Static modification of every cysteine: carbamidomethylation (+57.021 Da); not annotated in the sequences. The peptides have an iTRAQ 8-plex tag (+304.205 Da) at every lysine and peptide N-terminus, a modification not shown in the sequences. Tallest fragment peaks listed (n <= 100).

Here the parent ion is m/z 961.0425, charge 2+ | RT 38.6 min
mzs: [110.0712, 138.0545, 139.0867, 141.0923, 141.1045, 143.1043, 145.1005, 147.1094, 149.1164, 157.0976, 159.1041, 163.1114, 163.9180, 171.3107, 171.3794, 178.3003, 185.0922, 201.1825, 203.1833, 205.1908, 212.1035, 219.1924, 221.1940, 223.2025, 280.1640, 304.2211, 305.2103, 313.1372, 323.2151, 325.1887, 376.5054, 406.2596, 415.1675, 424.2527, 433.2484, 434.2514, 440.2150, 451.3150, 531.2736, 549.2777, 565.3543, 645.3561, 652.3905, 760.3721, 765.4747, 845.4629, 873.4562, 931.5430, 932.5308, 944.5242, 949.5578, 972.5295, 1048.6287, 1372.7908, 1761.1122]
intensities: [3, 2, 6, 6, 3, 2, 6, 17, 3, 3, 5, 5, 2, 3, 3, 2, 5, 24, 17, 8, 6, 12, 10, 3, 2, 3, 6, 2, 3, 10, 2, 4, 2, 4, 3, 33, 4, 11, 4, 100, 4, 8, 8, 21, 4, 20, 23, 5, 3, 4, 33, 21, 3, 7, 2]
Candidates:
1. EDPNLVPSISNK (99%)
Theoretical neutral mass: 1920.0778 Da; Precursor error: -3.8 ppm; Matched intensity: 64%; Precursor neutral mass: 1920.070 Da
Assignments: {"451.3150": "y1+", "565.3543": "y2+", "652.3905": "y3+", "765.4747": "y4+", "949.5578": "y6+", "1048.6287": "y7+", "1372.7908": "y10+", "434.2514": "b1+", "549.2777": "b2+", "760.3721": "b4+", "873.4562": "b5+", "972.5295": "b6+", "931.5430": "y6-H2O+", "932.5308": "y6-NH3+", "531.2736": "b2-H2O+", "406.2596": "a1+", "845.4629": "a5+", "944.5242": "a6+", "157.0976": "int PS-CO", "185.0922": "int PS", "212.1035": "int PN", "424.2527": "int PNLV", "305.2103": "whole tag"}

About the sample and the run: The sample was prepared from Capra hircus. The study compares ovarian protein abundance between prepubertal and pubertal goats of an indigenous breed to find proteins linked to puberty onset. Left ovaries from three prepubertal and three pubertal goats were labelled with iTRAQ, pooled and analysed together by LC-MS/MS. Digestion: trypsin. Source instrument: Q Exactive HF.